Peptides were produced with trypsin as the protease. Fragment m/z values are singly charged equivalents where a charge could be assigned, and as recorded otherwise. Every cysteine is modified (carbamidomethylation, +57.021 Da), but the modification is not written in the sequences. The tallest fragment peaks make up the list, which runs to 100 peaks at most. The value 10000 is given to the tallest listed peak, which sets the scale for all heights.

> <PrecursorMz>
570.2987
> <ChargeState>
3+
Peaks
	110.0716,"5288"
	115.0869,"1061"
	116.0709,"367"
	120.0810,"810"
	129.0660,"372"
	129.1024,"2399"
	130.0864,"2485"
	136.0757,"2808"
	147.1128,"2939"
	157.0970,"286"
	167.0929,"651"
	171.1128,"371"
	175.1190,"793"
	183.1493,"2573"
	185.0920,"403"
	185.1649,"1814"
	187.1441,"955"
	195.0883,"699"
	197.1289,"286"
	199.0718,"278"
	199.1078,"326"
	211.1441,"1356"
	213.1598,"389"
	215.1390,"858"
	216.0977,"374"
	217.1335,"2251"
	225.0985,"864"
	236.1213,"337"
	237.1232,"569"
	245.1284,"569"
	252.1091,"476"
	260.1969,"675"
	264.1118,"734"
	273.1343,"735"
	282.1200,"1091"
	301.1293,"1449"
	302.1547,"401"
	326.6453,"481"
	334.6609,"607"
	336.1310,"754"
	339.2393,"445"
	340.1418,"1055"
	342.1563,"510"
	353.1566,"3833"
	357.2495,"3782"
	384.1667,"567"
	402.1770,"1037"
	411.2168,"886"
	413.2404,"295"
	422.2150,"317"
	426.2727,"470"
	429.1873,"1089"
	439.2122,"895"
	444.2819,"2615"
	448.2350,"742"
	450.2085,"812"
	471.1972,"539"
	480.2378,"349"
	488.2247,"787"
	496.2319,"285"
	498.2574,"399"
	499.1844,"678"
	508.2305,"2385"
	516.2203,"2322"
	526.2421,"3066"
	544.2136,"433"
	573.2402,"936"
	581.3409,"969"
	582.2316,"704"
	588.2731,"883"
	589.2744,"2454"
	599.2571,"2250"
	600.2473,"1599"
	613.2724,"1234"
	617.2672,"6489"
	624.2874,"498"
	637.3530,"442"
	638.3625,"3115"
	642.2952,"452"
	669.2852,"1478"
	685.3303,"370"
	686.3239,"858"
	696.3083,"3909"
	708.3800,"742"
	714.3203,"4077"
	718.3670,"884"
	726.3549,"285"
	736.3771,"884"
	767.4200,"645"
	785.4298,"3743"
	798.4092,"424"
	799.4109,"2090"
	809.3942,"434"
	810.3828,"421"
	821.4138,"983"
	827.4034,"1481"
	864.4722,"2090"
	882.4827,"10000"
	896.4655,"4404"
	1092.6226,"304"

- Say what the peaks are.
  882.4827	y8
617.2672	b5
110.0716	H immonium
714.3203	b6
696.3083	b6-H2O
353.1566	b3
357.2495	y3
785.4298	y7
638.3625	y6
526.2421	internal PFGHS
147.1128	y1
136.0757	Y immonium
444.2819	y4
183.1493	internal PL-CO
130.0864	y1-NH3
589.2744	a5
129.1024	y1-H2O
516.2203	b4
217.1335	internal PF-CO
599.2571	b5-H2O
799.4109	a7
864.4722	y8-H2O
600.2473	b5-NH3
827.4034	b7
301.1293	internal HY
211.1441	internal PL
282.1200	internal GHS
429.1873	internal FGHS
402.1770	internal HYT
581.3409	y5
439.2122	internal PFGH
225.0985	internal HS
686.3239	a6
120.0810	F immonium
488.2247	a4
336.1310	b3-NH3
273.1343	internal HY-CO
195.0883	internal GH
260.1969	y2
167.0929	internal GH-CO
767.4200	y7-H2O
245.1284	internal PF
384.1667	internal HYT-H2O
342.1563	internal FGH
252.1091	internal NH
426.2727	y4-H2O
339.2393	y3-H2O
809.3942	b7-H2O
810.3828	b7-NH3
185.0920	internal SP
216.0977	b2
171.1128	internal TP-CO
199.1078	internal TP
1092.6226	y10
157.0970	internal SP-CO
199.0718	b2-NH3

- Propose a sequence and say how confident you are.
  1. TNHYTPLPFGHSPLK | 99%

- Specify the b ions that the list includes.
  b2, b3, b4, b5, b6 and b7.